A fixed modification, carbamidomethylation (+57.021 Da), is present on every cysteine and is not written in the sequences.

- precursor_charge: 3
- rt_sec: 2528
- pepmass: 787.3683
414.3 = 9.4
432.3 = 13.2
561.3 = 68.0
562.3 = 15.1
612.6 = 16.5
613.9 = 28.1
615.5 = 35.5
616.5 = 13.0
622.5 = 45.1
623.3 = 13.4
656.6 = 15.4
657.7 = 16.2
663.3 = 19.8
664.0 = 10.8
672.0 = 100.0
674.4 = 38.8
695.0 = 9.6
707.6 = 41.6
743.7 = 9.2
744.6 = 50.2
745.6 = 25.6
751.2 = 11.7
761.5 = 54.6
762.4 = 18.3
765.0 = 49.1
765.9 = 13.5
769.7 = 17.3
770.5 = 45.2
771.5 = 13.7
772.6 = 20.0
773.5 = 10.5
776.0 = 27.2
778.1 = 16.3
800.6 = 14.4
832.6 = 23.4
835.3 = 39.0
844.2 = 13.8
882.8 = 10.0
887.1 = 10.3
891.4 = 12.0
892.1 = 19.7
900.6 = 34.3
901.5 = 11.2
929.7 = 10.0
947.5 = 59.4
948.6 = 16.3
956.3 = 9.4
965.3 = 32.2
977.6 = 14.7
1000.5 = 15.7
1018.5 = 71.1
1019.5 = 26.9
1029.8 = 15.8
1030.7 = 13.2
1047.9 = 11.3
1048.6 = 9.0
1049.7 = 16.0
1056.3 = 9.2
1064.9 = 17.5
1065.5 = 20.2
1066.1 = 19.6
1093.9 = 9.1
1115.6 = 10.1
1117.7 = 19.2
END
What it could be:
* NYEHLQGCLQVADASIEEAGR, 0.99
Formula: C98H154N30O36S
Calculated monoisotopic mass: 2359.0863 Da
Mass error: -1.4 ppm
Share of listed intensity explained: 53%
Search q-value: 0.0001
From protein: Uncharacterized protein (Tb06.3A7.700, Q585C7)
Position in protein: 309-329
Taxon: Trypanosoma brucei
Precursor neutral mass: 2359.083 Da
Interpreted peaks: y4-H2O at 414.3 | y4 at 432.3 | y5 at 561.3 | y5 isotope at 562.3 | b10++ at 622.5 | b11++ at 672.0 | y6 at 674.4 | b12++ at 707.6 | y7 at 761.5 | y7 isotope at 762.4 | b13++ at 765.0 | b14++ at 800.6 | y8 at 832.6 | b16++ at 900.6 | y9 at 947.5 | y9 isotope at 948.6 | b17++ at 965.3 | y18++ at 977.6 | y10 at 1018.5 | y10 isotope at 1019.5 | b18++ at 1029.8 | b9 at 1115.6 | y11 at 1117.7

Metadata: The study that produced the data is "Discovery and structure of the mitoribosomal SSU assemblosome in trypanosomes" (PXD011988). The specimen is from Trypanosoma brucei brucei TREU927. Sample conditions: strain: TREU927; material: affinity-purified mitoribosomal small subunit assembly intermediate. Proteins were cut into peptides with trypsin. For these measurements the instrument was LTQ Orbitrap Elite. Fragment masses are of low resolution, good to about 0.5 m/z.